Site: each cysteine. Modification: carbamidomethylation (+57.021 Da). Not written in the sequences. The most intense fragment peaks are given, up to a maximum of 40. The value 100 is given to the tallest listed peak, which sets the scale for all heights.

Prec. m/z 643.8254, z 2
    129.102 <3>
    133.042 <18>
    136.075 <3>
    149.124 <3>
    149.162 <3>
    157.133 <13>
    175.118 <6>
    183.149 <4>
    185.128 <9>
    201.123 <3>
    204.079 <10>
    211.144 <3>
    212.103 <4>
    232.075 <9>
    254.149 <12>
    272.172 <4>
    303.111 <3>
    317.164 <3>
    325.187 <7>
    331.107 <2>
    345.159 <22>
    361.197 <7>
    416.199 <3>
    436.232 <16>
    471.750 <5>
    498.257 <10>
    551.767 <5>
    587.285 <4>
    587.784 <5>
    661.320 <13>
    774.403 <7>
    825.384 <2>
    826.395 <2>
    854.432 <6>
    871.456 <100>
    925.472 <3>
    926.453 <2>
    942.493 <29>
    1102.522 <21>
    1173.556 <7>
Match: LACAPLYHWR
Probability: 99%
Modified residues: only the fixed ones | Chemical formula: C60H87N17O13S | Mass error: -2.1 ppm | Matched intensity: 88% | Cleavages seen: 9 of 9 | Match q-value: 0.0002 | Organism: Homo sapiens | Measured neutral mass: 1285.636 Da | Order not shown by the fragments: none
Fragment matches: y1 (175.118) | y2 (361.197) | y3 (498.257) | y4 (661.320) | y5 (774.403) | y6 (871.456) | y6++ (436.232) | y7 (942.493) | y7++ (471.750) | y8 (1102.522) | y8++ (551.767) | y9 (1173.556) | y9++ (587.285) | b2 (185.128) | b3 (345.159) | b4 (416.199) | b8 (926.453) | y6-NH3 (854.432) | y7-NH3 (925.472) | a2 (157.133) | a3 (317.164) | internal PL-CO (183.149) | internal AC-CO (204.079) | internal PL (211.144) | internal AC (232.075) | internal ACA (303.111) | imm(C(cam)) (133.042) | imm(Y) (136.075) | y9++ isotope (587.784)

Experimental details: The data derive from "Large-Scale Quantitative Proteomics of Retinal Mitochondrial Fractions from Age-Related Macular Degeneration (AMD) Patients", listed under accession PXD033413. Sample source (organism): Homo sapiens. Sample conditions: material: retinal pigment epithelium, organelle-enriched fraction; clinical group: early AMD (Minnesota Grading System stage 2). Proteins were digested with trypsin. Analysis was carried out on Orbitrap Fusion Lumos.